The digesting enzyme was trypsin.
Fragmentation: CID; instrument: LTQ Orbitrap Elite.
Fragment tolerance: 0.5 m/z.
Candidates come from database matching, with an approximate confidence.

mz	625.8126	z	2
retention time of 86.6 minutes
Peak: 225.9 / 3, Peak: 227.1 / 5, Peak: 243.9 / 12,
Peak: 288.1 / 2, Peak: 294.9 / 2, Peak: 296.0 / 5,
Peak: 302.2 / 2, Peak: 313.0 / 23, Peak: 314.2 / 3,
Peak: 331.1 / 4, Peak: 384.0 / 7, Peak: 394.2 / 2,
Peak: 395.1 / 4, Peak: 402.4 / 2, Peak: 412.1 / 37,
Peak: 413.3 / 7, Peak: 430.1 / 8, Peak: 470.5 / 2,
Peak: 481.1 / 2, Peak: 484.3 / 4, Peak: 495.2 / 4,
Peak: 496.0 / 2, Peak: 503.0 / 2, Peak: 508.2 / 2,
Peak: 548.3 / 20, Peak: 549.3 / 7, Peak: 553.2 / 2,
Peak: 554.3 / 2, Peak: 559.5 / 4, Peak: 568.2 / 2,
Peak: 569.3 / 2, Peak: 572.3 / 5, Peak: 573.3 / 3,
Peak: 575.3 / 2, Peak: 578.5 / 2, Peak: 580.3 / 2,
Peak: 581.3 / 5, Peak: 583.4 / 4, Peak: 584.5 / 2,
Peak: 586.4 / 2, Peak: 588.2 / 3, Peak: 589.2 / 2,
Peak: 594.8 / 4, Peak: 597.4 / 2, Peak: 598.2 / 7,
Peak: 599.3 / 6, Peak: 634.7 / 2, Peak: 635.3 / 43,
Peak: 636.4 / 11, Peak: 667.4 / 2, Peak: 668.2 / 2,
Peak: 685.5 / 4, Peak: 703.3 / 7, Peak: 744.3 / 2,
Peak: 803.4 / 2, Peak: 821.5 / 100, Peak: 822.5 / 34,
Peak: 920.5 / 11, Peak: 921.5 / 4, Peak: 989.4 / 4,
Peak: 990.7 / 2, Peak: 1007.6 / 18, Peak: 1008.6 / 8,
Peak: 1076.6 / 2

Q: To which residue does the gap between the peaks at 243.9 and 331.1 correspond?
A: Taking the difference yields 87.2, in agreement with serine (S), residue mass 87.0.

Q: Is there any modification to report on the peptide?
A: No, none.

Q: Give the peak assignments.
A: 821.5 is y_6; 635.3 is y_5; 412.1 is b_4-H2O; 822.5 is y_6 isotope; 313.0 is b_3-H2O; 548.3 is y_4; 1007.6 is y_8; 243.9 is b_2; 636.4 is y_5 isotope; 920.5 is y_7; 1008.6 is y_8 isotope; 598.2 is b_5-H2O; 703.3 is b_6; 549.3 is y_4 isotope; 227.1 is b_2-NH3; 331.1 is b_3; 989.4 is y_8-H2O; 921.5 is y_7 isotope; 803.4 is y_6-H2O; 288.1 is y_2

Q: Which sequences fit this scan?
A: DQSVWSPYLR
P(correct): 99%